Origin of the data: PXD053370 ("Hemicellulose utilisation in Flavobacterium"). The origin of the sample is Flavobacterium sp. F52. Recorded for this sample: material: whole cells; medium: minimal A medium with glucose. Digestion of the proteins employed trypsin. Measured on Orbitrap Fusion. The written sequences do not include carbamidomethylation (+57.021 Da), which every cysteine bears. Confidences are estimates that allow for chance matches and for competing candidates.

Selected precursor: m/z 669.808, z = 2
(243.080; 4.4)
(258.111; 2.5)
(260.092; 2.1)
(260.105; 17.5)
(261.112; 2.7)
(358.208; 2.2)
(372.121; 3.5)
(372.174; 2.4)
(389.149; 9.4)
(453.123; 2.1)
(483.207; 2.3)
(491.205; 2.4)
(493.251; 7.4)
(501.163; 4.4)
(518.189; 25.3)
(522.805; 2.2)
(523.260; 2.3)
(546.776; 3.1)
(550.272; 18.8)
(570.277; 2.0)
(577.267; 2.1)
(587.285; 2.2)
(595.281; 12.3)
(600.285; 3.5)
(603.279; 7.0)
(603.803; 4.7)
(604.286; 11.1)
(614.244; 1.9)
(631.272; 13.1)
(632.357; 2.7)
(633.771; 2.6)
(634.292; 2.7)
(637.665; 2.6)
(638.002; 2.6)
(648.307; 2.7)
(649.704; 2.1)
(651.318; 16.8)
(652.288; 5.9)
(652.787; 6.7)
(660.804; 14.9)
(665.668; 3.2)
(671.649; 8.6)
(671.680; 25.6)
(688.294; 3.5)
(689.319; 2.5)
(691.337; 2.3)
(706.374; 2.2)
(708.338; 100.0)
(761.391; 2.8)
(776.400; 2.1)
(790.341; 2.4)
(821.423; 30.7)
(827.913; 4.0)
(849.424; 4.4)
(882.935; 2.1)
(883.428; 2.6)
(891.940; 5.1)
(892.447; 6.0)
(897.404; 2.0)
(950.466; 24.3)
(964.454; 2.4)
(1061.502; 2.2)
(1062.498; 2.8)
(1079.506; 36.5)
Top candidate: MQEEIGTGGGGFR (secure, 99%)
PTMs: none
Chemical formula: C55H87N17O20S
Calculated mass: 1337.6034 Da
Matched intensity: 72%
Bonds covered: 8 of 12
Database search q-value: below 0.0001
Residues whose order the peaks leave open: G9-R13
Peak annotations: 493.251: y5, 550.272: y6, 651.318: y7, 708.338: y8, 821.423: y9, 950.466: y10, 1079.506: y11, 604.286: y12^2+, 260.105: b2, 389.149: b3, 518.189: b4, 631.272: b5, 688.294: b6, 634.292: y7-NH3, 1061.502: y11-H2O, 595.281: y12-H2O^2+, 243.080: b2-NH3, 372.121: b3-NH3, 501.163: b4-NH3, 614.244: b5-NH3, 603.279: a5, 660.804: p-H2O^2+, 372.174: EEI internal, 1062.498: y11-H2O iso1